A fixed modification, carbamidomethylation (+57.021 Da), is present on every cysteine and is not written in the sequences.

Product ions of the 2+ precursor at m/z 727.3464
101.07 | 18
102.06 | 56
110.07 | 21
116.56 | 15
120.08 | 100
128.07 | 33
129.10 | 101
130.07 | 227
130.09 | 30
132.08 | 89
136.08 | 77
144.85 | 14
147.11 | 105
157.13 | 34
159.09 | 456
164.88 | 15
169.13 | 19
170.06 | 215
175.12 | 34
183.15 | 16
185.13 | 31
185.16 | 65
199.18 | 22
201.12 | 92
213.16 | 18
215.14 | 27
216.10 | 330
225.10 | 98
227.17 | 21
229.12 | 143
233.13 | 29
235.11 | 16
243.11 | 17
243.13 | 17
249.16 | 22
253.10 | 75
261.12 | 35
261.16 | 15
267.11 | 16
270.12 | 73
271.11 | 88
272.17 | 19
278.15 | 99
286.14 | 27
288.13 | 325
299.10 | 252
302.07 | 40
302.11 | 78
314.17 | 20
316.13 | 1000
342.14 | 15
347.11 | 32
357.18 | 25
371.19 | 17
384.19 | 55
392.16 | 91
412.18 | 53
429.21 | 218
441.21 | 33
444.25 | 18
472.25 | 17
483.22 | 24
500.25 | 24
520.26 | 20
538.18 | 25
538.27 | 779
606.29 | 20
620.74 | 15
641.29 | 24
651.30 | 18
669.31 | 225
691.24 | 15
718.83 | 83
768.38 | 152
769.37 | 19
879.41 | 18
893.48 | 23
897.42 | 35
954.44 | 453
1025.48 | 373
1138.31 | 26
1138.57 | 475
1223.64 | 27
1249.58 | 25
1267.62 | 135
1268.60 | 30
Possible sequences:
  WELAGEVMPYMK, 99%
Bonds covered: 10 of 11; Precursor neutral mass: 1452.678 Da; Residues the ladder does not order: W1-E2
Annotated peaks: 316.13 b2; 538.27 y4; 1138.57 y10; 159.09 immonium W; 954.44 y8; 1025.48 y9; 288.13 a2; 669.31 y5; 429.21 b3; 768.38 y6; 229.12 internal EV; 147.11 y1; 129.10 y1-H2O; 278.15 y2; 201.12 internal EV-CO; 392.16 internal MPY; 718.83 precursor-NH3^2; 136.08 immonium Y; 102.06 immonium E; 897.42 y7; 261.12 y2-NH3; 157.13 internal LA-CO; 441.21 y3; 185.13 internal LA; 130.09 y1-NH3; 286.14 internal GEV; 215.14 internal EL-CO; 357.18 internal AGEV; 1249.58 y11-H2O; 500.25 b4; 314.17 internal ELA; 520.26 y4-H2O; 879.41 y7-H2O; 371.19 internal ELAG; 472.25 a4; 243.13 internal EL

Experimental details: Taxonomy: Arabidopsis thaliana. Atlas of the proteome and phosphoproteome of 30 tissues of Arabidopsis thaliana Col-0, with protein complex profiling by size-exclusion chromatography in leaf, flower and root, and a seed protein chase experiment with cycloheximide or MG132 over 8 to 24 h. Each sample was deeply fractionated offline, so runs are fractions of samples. Protein cleavage by trypsin. Acquisition: HCD on Q Exactive HF.